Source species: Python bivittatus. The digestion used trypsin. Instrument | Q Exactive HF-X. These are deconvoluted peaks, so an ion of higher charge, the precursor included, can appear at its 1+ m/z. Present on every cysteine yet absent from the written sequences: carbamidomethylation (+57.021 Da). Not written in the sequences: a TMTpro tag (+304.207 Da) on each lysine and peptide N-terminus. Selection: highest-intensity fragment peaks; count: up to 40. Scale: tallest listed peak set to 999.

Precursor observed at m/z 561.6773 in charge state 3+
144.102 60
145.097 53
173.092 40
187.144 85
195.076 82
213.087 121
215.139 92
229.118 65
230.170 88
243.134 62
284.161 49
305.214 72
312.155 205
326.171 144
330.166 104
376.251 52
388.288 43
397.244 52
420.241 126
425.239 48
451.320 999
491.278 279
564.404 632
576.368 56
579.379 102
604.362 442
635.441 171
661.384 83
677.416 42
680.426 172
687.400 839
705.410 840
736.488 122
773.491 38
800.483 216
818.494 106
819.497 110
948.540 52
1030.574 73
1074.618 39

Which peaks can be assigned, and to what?
451.320 → y1
564.404 → y2
635.441 → y3
736.488 → y4
420.241 → b1
491.278 → b2
604.362 → b3
705.410 → b4
818.494 → b5
687.400 → b4-18
800.483 → b5-18
1030.574 → b7-18
576.368 → a3
677.416 → a4
145.097 → int. TA-28
173.092 → int. TA
187.144 → int. LT-28
215.139 → int. LT
243.134 → int. LE
305.214 → intact tag
819.497 → b5 13C

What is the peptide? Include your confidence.
  DALTLETAIK - very high

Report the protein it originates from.
Annexin (ANXA2, A0A9F2WG30), residues 39 to 48.